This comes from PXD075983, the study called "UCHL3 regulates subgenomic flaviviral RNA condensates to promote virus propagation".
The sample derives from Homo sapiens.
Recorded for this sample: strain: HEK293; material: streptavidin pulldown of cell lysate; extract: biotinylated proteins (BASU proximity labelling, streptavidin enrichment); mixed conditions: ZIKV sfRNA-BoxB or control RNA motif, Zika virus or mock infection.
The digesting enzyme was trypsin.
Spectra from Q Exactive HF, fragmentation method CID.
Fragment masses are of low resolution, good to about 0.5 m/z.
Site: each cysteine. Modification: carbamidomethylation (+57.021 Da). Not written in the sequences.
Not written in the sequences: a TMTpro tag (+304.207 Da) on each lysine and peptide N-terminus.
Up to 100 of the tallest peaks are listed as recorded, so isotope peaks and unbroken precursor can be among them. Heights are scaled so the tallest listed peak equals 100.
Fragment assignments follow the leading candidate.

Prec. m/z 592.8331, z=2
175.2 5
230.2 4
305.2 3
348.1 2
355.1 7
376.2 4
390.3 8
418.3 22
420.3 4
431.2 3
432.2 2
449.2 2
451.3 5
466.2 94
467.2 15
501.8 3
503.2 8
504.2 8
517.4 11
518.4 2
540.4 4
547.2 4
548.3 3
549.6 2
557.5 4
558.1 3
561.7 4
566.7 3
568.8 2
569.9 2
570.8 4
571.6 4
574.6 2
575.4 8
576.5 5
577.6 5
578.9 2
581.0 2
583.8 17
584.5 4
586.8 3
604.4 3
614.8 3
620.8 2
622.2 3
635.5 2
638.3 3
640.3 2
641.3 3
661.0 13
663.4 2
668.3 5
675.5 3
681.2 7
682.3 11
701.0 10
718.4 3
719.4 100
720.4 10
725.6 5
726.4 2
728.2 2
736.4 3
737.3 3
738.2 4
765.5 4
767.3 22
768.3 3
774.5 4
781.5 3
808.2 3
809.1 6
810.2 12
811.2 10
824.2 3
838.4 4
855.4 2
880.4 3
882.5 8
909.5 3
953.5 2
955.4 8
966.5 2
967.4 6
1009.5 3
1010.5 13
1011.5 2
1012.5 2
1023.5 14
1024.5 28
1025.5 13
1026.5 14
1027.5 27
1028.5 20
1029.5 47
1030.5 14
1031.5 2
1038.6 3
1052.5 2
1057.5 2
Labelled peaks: y1+ +R = 175.2 | y3+ +YQ = 466.2 | y5+ +SD = 668.3 | y6+ +V = 767.3 | b1+ +I = 418.3 | b2+ +V = 517.4 | b3+ +S = 604.4 | b4+ +D = 719.4 | b5+ +Y = 882.5 | b6+ +Q = 1010.5 | y3-NH3+ = 449.2 | a1+ = 390.3 | parent-H2O++ = 583.8 | y3+ 13C = 467.2 | b2+ 13C = 518.4 | b4+ 13C = 720.4 | y6+ 13C = 768.3 | b6+ 13C = 1011.5
Peptide: IVSDYQR
How sure: highly likely
Mods: only the fixed ones; Matched intensity: 42%; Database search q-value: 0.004